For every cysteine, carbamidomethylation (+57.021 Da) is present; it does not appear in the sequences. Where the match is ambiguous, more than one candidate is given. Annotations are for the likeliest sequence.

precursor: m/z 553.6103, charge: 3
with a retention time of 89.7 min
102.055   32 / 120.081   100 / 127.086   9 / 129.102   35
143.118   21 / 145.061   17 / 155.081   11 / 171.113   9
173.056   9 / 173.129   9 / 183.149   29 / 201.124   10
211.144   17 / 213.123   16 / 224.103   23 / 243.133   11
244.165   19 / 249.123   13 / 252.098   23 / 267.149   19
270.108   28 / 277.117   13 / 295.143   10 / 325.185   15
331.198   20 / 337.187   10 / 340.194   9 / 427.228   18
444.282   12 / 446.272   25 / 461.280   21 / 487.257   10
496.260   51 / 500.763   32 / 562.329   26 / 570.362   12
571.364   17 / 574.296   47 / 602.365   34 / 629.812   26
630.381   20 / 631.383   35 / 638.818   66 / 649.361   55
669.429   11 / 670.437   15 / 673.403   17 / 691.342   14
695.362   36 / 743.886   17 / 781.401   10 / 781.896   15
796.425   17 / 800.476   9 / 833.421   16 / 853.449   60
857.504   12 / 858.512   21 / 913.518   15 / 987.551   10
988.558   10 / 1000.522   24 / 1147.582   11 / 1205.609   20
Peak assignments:
- y4, 461.280
- y5, 562.329
- y6, 649.361
- y6²⁺, 325.185
- y7, 796.425
- y8, 853.449
- y8²⁺, 427.228
- y9, 1000.522
- y9²⁺, 500.763
- y10, 1147.582
- y10²⁺, 574.296
- y11²⁺, 638.818
- y12²⁺, 695.362
- y13²⁺, 743.886
- y13³⁺, 496.260
- b2, 173.056
- b3, 270.108
- y1-H2O, 129.102
- y11-H2O²⁺, 629.812
- b3-H2O, 252.098
- a2, 145.061
- internal GP-CO, 127.086
- internal GP, 155.081
- internal PL-CO, 183.149
- internal PL, 211.144
- internal LE, 243.133
- internal EF-CO, 249.123
- internal FF-CO, 267.149
- internal EF, 277.117
- internal FF, 295.143
- internal PLEF, 487.257
- internal PLEFFG, 691.342
- Imm-E, 102.055
- Imm-F, 120.081
Peptide candidates:
- DGPLEFFGFSTSARK: confident
Modified residues: none; Molecular formula: C76H111N19O23; Calculated monoisotopic mass: 1657.8100 Da; Cleavages seen: 10 of 14; Observed mass: 1657.809 Da; Order not shown by the fragments: D1-G2, S12-K15
Likely co-fragmented peptide: KQIVTVEGGLSVISPK, charge 3, m/z 552.33; its peaks: y2 244.165, y3 331.198, y4 444.282, b5 570.362, y6 630.381, b6 669.429, y9 857.504

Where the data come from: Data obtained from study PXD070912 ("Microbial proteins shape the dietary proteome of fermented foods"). Sample details: material: tempeh; extract: SDS lysate, S-Trap tryptic peptides. Proteolysis: trypsin. Instrument and fragmentation method: Orbitrap Exploris 480, HCD.